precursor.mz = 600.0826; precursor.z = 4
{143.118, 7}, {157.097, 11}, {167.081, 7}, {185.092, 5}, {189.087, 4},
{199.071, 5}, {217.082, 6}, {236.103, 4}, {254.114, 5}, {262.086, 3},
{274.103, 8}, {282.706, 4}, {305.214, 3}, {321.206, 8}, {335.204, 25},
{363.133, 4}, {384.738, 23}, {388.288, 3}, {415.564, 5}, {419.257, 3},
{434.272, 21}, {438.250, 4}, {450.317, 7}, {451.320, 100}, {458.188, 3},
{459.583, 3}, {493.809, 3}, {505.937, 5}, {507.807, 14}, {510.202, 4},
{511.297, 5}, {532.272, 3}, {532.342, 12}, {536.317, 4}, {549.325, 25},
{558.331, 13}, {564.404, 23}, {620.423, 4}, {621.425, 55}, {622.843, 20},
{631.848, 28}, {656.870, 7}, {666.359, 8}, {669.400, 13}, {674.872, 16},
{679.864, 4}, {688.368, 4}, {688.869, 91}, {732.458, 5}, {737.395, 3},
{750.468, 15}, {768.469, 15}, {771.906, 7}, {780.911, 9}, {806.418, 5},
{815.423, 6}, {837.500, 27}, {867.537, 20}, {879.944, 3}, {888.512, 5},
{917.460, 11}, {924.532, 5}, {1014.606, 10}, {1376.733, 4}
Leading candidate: [+304.2071]-NLHVVFTM[+15.9949]NPSSEGLK[+304.2071] (99%)
Modifications: a TMTpro tag on the N-terminus, oxidation on M8 and a TMTpro tag on K16
Theoretical neutral mass: 2396.3019 Da
Explained intensity: 87%
Cleavages seen: 15 of 15
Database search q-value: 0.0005
Residues whose order the peaks leave open: none
Matched peaks: 157.097 -> internal-PS-CO, 167.081 -> internal-PS-H2O, 185.092 -> internal-PS, 189.087 -> internal-SE-CO, 199.071 -> internal-SE-H2O, 217.082 -> internal-SE, 262.086 -> internal-M[+15.9949]N, 274.103 -> internal-SEG, 282.706 -> y2²⁺, 305.214 -> intact tag, 335.204 -> b3²⁺, 363.133 -> internal-TM[+15.9949]N, 384.738 -> b4²⁺, 419.257 -> b1, 434.272 -> b5²⁺, 451.320 -> y1, 458.188 -> internal-PSSEG, 507.807 -> b6²⁺, 510.202 -> internal-FTM[+15.9949]N, 511.297 -> y7²⁺, 532.342 -> b2, 549.325 -> b7-H2O²⁺, 558.331 -> b7²⁺, 564.404 -> y2, 621.425 -> y3, 622.843 -> b8-H2O²⁺, 631.848 -> b8²⁺, 669.400 -> b3, 679.864 -> b9-H2O²⁺, 688.869 -> b9²⁺, 732.458 -> y4-H2O, 737.395 -> b10²⁺, 750.468 -> y4, 768.469 -> b4, 771.906 -> b11-H2O²⁺, 780.911 -> b11²⁺, 806.418 -> y12-H2O²⁺, 815.423 -> y12²⁺, 837.500 -> y5, 867.537 -> b5, 879.944 -> b13-H2O²⁺, 917.460 -> b14²⁺, 924.532 -> y6, 1014.606 -> b6, 1376.733 -> b9

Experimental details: The material is from Mus musculus. The sample: extract: streptavidin-enriched biotinylated proteins; fraction: fraction 10. Peptides were generated by digestion with trypsin. Fragmentation was done with HCD.